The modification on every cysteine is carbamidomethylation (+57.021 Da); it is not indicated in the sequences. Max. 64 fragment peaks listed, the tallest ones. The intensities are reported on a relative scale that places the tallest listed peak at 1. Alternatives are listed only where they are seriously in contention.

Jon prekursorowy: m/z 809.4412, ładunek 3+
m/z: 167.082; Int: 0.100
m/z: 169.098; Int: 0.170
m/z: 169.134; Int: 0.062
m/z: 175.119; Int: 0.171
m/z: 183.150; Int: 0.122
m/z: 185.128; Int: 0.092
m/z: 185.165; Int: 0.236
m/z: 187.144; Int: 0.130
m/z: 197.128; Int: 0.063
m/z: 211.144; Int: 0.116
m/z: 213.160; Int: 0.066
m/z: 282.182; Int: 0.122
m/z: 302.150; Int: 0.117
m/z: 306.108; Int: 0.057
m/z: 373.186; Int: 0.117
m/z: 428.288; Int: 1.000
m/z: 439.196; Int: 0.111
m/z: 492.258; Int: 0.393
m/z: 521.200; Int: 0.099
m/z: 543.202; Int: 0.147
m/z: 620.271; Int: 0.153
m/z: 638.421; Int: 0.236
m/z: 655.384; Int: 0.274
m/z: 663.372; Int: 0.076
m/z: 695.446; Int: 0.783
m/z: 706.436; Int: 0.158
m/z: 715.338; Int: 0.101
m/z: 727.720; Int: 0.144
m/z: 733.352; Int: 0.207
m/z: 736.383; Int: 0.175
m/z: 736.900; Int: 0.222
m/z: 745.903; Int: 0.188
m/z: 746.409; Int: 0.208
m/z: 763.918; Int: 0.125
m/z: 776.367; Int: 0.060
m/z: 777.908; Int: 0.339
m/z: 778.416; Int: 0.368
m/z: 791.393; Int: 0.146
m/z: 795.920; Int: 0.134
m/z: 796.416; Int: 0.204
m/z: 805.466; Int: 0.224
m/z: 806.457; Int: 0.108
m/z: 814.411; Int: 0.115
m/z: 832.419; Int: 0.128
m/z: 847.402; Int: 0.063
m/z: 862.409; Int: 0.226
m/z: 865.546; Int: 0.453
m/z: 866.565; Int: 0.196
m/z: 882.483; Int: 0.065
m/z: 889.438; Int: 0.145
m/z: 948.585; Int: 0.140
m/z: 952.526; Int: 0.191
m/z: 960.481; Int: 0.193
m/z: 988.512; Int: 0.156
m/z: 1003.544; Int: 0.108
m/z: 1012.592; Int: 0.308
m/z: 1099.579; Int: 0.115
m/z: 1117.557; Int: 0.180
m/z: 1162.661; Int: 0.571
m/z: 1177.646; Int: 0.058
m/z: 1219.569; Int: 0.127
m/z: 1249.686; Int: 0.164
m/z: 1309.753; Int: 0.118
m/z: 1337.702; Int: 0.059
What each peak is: y(4) at 428.288 | y(7) at 695.446 | y(9) at 865.546 | y(10) at 1012.592 | y(13)²⁺ at 655.384 | a(2) at 185.165 | y(6) at 638.421 | b(6) at 733.352 | b(10) at 1117.557 | b(9) at 988.512 | b(8) at 889.438 | y(10)-CH4SO at 948.585 | b(7) at 832.419 | b(3)-H2O at 282.182 | y(13) at 1309.753 | b(7)-H2O at 814.411 | b(6)-H2O at 715.338 | internal-SW[+31.9898]SQ at 521.200 | b(2) at 213.160
Likeliest peptide: IVSW[+31.9898]SQVGVEPSIM[+15.9949]GIGPIPAIK (0.85)
Monoisotopic mass: 2425.2927 Da
Precursor error: +3.7 ppm
Explained intensity: 41%
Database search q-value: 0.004
Protein: Acetyl-CoA acetyltransferase, cytosolic (ACAT2, Q9BWD1)
Position in protein: 280-302
Observed mass: 2425.302 Da

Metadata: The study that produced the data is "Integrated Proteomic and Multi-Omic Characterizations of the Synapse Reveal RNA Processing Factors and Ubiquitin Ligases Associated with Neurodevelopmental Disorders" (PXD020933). Organisms in this study: Homo sapiens and Mus musculus. Conditions of this sample: strain: hiPSC-derived induced neurons; material: induced neurons; time: 3 weeks; extract: postsynaptic density fraction. Protease for the digest: trypsin. Setup: Q Exactive, HCD.